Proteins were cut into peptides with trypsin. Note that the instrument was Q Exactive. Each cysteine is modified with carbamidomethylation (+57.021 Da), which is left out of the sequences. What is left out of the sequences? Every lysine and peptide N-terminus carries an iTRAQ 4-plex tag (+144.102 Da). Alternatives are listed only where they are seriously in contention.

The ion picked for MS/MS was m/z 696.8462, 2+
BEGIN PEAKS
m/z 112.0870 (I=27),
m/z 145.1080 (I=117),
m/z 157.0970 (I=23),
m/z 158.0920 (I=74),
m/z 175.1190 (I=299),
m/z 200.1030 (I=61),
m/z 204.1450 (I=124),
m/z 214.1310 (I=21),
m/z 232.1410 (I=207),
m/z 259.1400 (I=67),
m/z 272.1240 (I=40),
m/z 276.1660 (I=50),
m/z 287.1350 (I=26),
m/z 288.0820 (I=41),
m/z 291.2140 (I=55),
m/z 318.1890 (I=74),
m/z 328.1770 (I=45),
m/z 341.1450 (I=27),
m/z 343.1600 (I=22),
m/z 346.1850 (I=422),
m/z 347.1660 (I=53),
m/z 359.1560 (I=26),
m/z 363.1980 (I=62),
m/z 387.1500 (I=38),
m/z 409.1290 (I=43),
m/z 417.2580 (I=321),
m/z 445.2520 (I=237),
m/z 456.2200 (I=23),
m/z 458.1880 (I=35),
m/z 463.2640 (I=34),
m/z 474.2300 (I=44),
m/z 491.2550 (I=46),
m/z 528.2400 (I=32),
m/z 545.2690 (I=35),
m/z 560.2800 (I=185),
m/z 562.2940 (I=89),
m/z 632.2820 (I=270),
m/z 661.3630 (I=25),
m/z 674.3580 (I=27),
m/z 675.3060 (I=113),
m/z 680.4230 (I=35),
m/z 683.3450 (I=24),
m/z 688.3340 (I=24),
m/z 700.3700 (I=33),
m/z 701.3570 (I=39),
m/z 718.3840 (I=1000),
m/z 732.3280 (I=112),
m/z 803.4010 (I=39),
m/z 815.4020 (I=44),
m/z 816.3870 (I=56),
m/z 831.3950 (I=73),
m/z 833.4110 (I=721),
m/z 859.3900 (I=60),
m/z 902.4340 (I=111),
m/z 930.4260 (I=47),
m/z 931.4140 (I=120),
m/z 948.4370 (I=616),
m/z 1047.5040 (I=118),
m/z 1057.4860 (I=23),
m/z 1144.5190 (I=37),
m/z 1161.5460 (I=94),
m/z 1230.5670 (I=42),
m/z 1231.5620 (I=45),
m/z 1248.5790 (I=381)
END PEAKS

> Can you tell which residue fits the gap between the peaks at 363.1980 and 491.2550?
Subtraction gives 128.0570, which matches the residue mass of glutamine (Q) (128.0586).

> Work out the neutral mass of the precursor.
The value is 1391.678 Da, the product of (m/z − 1.00728) and 2.

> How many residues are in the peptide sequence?
12 residues in total.

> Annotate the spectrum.
175.1190,y1 +R
276.1660,y2 +T
363.1980,y3 +S
491.2550,y4 +Q
562.2940,y5 +A
661.3630,y6 +V
718.3840,y7 +G
833.4110,y8 +D
948.4370,y9 +N(+0.98)
1047.5040,y10 +V
1161.5460,y11 +N
232.1410,b1 +S
346.1850,b2 +N
445.2520,b3 +V
560.2800,b4 +N(+0.98)
675.3060,b5 +D
732.3280,b6 +G
831.3950,b7 +V
902.4340,b8 +A
158.0920,y1-17
259.1400,y2-17
474.2300,y4-17
545.2690,y5-17
700.3700,y7-18
701.3570,y7-17
815.4020,y8-18
816.3870,y8-17
930.4260,y9-18
931.4140,y9-17
1144.5190,y11-17
328.1770,b2-18
204.1450,a1
318.1890,a2
417.2580,a3
803.4010,a7
688.3340,precursor-17(2+)
157.0970,int. GV
200.1030,int. AQ
272.1240,int. DGV
287.1350,int. AQS
288.0820,int. N(+0.98)DG
343.1600,int. DGVA
387.1500,int. VN(+0.98)DG
112.0870,imm(R-17)
145.1080,tag ion

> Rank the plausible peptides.
SNVN(+0.98)DGVAQSTR
P(correct): 99%

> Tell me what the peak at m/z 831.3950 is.
The peak at m/z 831.3950 comes from b7, that is, the first 7 residues (SNVNDGV), charge 1+.

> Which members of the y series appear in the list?
y1, y2, y3, y4, y5, y6, y7, y8, y9, y10 and y11.

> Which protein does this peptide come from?
Triosephosphate isomerase (Tpi1, P17751), residues 195 to 206.

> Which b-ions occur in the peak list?
b1, b2, b3, b4, b5, b6, b7 and b8.